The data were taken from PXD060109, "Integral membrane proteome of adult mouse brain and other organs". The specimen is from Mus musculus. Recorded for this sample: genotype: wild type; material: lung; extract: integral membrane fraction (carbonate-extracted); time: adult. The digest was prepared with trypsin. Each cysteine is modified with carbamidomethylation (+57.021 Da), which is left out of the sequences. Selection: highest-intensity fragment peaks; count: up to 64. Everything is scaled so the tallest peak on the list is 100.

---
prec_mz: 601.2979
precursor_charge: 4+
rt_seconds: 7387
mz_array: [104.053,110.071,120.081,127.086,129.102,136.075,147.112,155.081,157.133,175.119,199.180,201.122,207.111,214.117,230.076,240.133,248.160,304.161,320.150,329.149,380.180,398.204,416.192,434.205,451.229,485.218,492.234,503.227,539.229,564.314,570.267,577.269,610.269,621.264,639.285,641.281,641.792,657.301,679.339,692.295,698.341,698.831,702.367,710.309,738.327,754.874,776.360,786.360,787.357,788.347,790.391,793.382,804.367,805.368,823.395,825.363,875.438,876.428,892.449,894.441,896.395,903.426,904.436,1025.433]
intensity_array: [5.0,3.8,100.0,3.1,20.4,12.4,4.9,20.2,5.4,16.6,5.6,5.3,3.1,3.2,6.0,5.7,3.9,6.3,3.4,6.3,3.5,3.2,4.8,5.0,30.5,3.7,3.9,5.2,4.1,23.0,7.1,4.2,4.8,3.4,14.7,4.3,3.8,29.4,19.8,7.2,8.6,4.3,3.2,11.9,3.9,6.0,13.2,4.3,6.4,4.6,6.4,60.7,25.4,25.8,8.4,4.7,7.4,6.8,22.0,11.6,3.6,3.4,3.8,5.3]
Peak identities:
m/z 104.05: Imm-M
m/z 110.07: Imm-H
m/z 129.10: y1-H2O
m/z 147.11: y1
m/z 248.16: y2
m/z 539.23: y4
m/z 577.27: y10²⁺
m/z 610.27: y5
m/z 621.26: b6-H2O
m/z 641.79: y11²⁺
m/z 692.30: b7-H2O
m/z 698.34: y12²⁺
m/z 710.31: b7
m/z 738.33: y6
m/z 754.87: y13²⁺
m/z 790.39: y14²⁺
m/z 823.40: b8
m/z 825.36: y7
m/z 876.43: b9-H2O
m/z 894.44: b9
m/z 896.40: y8
m/z 1025.43: y9
First choice: EGHVDTALALLEKEASQACMTK (secure, 99%)
PTMs: only the fixed ones; Precursor error: +0.3 ppm; Intensity explained: 21%; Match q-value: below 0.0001; From protein: Ankyrin-1 (Ank1, Q02357); Location: 509-530; Taxon: Mus musculus; Neutral mass: 2401.162 Da